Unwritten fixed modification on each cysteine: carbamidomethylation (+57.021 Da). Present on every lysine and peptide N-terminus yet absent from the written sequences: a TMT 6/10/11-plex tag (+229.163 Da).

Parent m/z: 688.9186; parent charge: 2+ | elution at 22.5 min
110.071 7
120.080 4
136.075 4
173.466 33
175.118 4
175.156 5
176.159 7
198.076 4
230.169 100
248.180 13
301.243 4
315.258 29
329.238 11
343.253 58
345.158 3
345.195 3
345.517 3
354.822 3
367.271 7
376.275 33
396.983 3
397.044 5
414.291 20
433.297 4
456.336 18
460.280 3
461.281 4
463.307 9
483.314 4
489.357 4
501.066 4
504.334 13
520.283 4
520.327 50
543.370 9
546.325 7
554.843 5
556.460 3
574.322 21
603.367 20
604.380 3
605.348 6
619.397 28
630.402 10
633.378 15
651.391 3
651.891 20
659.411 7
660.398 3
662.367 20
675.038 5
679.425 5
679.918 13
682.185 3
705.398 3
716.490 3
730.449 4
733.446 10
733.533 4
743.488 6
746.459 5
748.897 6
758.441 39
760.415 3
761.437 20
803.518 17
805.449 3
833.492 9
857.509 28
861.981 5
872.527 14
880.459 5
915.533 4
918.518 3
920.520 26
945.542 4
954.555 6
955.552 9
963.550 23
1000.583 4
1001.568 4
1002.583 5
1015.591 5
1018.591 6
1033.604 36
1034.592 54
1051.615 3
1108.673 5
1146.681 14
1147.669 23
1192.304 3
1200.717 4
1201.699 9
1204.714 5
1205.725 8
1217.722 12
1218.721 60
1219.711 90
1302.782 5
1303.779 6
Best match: LACLAVGSK
Confidence in the match: 0.99
Formula: C55[13C]8H111N13[15N]2O16S; Theoretical neutral mass: 1375.8263 Da; Backbone bonds with an ion: 7 of 8; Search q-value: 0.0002; Protein's organism: Chaetomium thermophilum
Labelled peaks: tag ion 230.169; a1 315.258; b1 343.253; ACL internal 345.158; y1 376.275; b2 414.291; y2 463.307; y3 520.327; a3 546.325; b3 574.322; y4 619.397; prec-H2O²⁺ 679.918; a5 730.449; b5 758.441; y6 803.518; b6 857.509; y7-H2O 945.542; y7 963.550; b8 1001.568; y8 1034.592
Further peaks fit a co-eluting peptide: IISSIEQK/2 at m/z 688.43, with b2 456.336; y2 504.334; b3 543.370; b4 630.402; y3 633.378; b5 743.488; y4 746.459; y5 833.492; b6 872.527; y6 920.520; b7 1000.583; y7 1033.604

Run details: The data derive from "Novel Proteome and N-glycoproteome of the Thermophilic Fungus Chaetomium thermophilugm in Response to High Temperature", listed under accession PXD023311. Origin (species): Thermochaetoides thermophila. Sample conditions: strain: CGMCC 3.17990; material: mycelium; medium: CCM medium; time: 3 days growth; temperature: 30, 50 and 55 °C mixed in one TMT set; fraction: 10. Digestion protease: trypsin. Fragment spectra were generated by HCD and measured on Q Exactive Plus.